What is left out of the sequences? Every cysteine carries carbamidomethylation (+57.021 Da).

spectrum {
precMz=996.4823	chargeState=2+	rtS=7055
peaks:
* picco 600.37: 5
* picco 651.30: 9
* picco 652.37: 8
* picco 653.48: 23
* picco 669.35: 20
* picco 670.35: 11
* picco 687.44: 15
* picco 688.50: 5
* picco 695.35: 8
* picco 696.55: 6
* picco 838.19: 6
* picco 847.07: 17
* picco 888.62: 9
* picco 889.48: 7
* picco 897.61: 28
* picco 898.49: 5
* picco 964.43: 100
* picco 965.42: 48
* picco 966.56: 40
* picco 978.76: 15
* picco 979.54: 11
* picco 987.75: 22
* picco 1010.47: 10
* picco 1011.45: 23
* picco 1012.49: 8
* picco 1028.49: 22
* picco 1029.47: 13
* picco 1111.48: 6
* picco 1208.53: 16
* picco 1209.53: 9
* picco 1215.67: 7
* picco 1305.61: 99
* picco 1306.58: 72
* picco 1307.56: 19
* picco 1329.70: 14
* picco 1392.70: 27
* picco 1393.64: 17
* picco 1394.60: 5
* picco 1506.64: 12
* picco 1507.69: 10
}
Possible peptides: {"VVTWNSPPFPGDDLEYR": 0.99}
Modified residues: none | Molecular formula: C92H130N22O28 | Theoretical neutral mass: 1990.9425 Da | Mass error: +3.8 ppm | Bond coverage: 9 of 16 | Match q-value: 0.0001 | Measured neutral mass: 1990.950 Da
Peak assignments: y5 = 695.35 | y8 = 964.43 | y9 = 1111.48 | y10 = 1208.53 | y11 = 1305.61 | y11++ = 653.48 | y12 = 1392.70 | y13 = 1506.64 | y14++ = 847.07 | y15++ = 897.61 | b5 = 600.37 | b6 = 687.44 | b9 = 1028.49 | y15-H2O++ = 888.62 | b6-H2O = 669.35 | b9-H2O = 1010.47 | b9-NH3 = 1011.45 | parent-H2O++ = 987.75 | b6 iso1 = 688.50 | y8 iso1 = 965.42 | b9-NH3 iso1 = 1012.49 | b9 iso1 = 1029.47 | y10 iso1 = 1209.53 | y11 iso1 = 1306.58 | y12 iso1 = 1393.64

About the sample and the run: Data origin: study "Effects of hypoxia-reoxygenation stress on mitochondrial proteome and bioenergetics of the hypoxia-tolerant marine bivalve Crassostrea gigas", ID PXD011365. The sample was obtained from Magallana gigas. Experimental condition: material: gill mitochondria; extract: phosphoprotein-enriched mitochondrial proteins. Digest: trypsin. Spectra were acquired by CID fragmentation. Fragments were measured at unit resolution, so match them within 0.5 m/z.